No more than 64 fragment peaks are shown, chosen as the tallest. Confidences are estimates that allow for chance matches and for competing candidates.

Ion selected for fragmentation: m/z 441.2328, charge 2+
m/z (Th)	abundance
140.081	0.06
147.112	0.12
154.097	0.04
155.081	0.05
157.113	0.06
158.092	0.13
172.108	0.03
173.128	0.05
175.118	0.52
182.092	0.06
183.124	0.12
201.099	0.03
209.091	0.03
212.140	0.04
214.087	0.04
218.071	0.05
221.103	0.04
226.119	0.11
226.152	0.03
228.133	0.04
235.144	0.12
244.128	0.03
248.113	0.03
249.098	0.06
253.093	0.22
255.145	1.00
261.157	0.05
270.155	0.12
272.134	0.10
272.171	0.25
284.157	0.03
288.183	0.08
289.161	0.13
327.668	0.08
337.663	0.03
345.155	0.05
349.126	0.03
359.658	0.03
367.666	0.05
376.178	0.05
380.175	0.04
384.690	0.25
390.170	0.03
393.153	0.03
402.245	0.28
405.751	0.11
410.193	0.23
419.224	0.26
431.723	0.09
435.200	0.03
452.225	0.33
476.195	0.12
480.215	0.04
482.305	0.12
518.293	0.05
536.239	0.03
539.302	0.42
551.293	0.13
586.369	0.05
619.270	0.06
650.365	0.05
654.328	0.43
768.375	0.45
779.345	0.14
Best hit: INDHLNR, probability 0.99
Modified residues: none
Formula: C36H60N14O12
Precursor error: -0.5 ppm
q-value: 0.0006
Order not shown by the fragments: none
Interpreted peaks: y1 = 175.118; y6 = 768.375; y5 = 654.328; y4 = 539.302; a4 = 452.225; y3 = 402.245; y6 2+ = 384.690; y2 = 289.161; y1-NH3 = 158.092; y4 2+ = 270.155; y2-NH3 = 272.134; y5 2+ = 327.668; y6-NH3 2+ = 376.178; b4 = 480.215; b2 = 228.133

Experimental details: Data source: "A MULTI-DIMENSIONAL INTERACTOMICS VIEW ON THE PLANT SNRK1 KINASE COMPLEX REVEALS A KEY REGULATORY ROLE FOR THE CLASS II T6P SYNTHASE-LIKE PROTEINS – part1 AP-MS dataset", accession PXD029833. Sample species: Arabidopsis thaliana. Proteins were subjected to digestion with trypsin.